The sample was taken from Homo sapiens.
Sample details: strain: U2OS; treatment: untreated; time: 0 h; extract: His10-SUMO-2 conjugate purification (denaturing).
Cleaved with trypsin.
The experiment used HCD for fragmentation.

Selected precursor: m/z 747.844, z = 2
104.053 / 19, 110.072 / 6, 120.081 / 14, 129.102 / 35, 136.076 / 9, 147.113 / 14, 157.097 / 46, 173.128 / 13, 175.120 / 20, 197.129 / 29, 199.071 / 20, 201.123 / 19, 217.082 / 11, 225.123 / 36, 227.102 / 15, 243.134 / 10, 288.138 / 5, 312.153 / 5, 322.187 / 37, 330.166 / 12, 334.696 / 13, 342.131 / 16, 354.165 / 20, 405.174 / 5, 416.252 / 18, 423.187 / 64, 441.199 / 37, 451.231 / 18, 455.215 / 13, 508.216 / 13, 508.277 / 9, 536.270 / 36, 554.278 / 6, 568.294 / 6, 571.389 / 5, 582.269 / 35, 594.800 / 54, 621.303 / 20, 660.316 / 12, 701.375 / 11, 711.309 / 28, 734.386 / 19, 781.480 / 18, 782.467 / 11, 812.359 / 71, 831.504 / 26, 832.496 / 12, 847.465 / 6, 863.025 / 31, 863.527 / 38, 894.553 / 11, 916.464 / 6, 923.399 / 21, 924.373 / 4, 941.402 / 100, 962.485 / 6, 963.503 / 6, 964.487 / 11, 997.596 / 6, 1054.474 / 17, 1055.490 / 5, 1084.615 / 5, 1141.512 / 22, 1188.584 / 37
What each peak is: 175.120 y1 +R | 322.187 y2 +F | 451.231 y3 +E | 582.269 y4 +M | 711.309 y5 +E | 812.359 y6 +T | 941.402 y7 +E | 1054.474 y8 +L | 1141.512 y9 +S | 225.123 b2 +[Gln->pyro-Glu]-QI | 354.165 b3 +E | 441.199 b4 +S | 554.278 b5 +L | 923.399 y7-H2O | 924.373 y7-NH3 | 423.187 b4-H2O | 536.270 b5-H2O | 197.129 a2 | 173.128 internal-SL-CO | 199.071 internal-ES-H2O | 201.123 internal-SL | 217.082 internal-ES | 243.134 internal-IE | 312.153 internal-IES-H2O | 330.166 internal-IES | 104.053 Imm-M | 120.081 Imm-F
Leading candidate: [Gln->pyro-Glu]-QIESLETEMEFR
Confidence: 0.99
Also possible: none found
Elemental formula: C64H99N15O24S | Matched intensity: 56% | Bonds covered: 10 of 11 | Source protein: Chromosome-associated kinesin KIF4A (KIF4A, O95239) | Taxon: Homo sapiens | Precursor neutral mass: 1493.673 Da